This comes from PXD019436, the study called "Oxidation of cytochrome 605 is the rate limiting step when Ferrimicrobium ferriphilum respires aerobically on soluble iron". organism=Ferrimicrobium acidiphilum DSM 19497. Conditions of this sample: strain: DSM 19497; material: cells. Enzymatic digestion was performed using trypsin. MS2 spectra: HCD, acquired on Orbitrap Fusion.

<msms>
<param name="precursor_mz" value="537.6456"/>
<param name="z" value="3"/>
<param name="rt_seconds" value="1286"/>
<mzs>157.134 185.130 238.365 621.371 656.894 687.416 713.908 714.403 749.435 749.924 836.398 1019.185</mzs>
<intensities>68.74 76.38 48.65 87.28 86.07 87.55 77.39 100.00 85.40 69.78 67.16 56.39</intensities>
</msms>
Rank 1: IANAGSTPLVVAQNKK (probable, 90%)
Modified residues: none
Calculated monoisotopic mass: 1609.9152 Da
Precursor error: -0.1 ppm
Matched intensity: 62%
Bonds covered: 5 of 15
Protein match: Potassium-transporting ATPase ATP-binding subunit (kdpB2, A0A0D8FT20)
Location: 420-435
Neutral mass: 1609.915 Da
Specificity: one end was not made by the enzyme
Residues the ladder does not order: G5-V10, V11-K16
Fragment assignments: y6 at 687.42; y12^2 at 621.37; y13^2 at 656.89; y15^2 at 749.44; y14^2 at 713.91; b2 at 185.13; a2 at 157.13